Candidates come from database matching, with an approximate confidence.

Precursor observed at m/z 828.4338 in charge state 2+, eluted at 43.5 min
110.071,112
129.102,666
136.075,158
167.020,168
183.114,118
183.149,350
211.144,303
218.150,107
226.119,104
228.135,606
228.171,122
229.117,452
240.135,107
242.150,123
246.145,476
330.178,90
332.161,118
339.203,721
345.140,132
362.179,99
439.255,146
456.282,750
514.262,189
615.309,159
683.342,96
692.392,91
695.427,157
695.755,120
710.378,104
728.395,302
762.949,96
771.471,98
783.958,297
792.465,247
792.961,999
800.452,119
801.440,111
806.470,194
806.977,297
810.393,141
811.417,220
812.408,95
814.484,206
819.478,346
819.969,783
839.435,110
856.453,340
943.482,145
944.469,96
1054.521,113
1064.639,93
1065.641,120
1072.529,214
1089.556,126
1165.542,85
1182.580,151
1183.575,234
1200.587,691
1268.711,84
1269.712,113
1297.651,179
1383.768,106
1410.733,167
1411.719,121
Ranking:
* AADKQTLQSEQPLQV, almost certain
Mods: none | Molecular formula: C70H118N20O26 | Error: +0.3 ppm | Cleavages seen: 8 of 14 | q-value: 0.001 | Protein match: 26S proteasome regulatory subunit 7 (PSMC2, P35998) | Species: Homo sapiens | Neutral mass: 1654.853 Da
Identified fragments:
110.071,112 = n/a
129.102,666 = n/a
136.075,158 = n/a
167.020,168 = n/a
183.114,118 = n/a
183.149,350 = n/a
211.144,303 = n/a
218.150,107 = n/a
226.119,104 = n/a
228.135,606 = y2-H2O
228.171,122 = n/a
229.117,452 = y2-NH3
240.135,107 = n/a
242.150,123 = n/a
246.145,476 = y2
330.178,90 = n/a
332.161,118 = n/a
339.203,721 = internal QPL
345.140,132 = internal QSE
362.179,99 = n/a
439.255,146 = y4-NH3
456.282,750 = y4
514.262,189 = b5
615.309,159 = b6
683.342,96 = n/a
692.392,91 = n/a
695.427,157 = n/a
695.755,120 = n/a
710.378,104 = b7-H2O
728.395,302 = b7
762.949,96 = n/a
771.471,98 = n/a
783.958,297 = n/a
792.465,247 = n/a
792.961,999 = n/a
800.452,119 = n/a
801.440,111 = n/a
806.470,194 = n/a
806.977,297 = n/a
810.393,141 = n/a
811.417,220 = n/a
812.408,95 = n/a
814.484,206 = n/a
819.478,346 = n/a
819.969,783 = n/a
839.435,110 = n/a
856.453,340 = b8
943.482,145 = b9
944.469,96 = n/a
1054.521,113 = b10-H2O
1064.639,93 = n/a
1065.641,120 = n/a
1072.529,214 = b10
1089.556,126 = n/a
1165.542,85 = n/a
1182.580,151 = b11-H2O
1183.575,234 = n/a
1200.587,691 = b11
1268.711,84 = n/a
1269.712,113 = n/a
1297.651,179 = n/a
1383.768,106 = n/a
1410.733,167 = b13
1411.719,121 = n/a

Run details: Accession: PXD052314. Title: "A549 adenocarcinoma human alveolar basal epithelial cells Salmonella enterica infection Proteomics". Organisms in this study: Escherichia coli and Homo sapiens. The study asks whether proteasome-derived peptides act as antimicrobial defense peptides and how proteasome composition changes during bacterial infection. A549 lung epithelial cells were infected with Salmonella enterica for 1 or 4 hours in triplicate and analysed by whole-cell shotgun proteomics, peptidomics of proteasome-derived peptides (MAPP) and proteasome pull-down proteomics. Sample conditions: strain: A549; material: cells. Data were acquired on peptides that had not been treated with a protease. Setup: Orbitrap Exploris 480, HCD.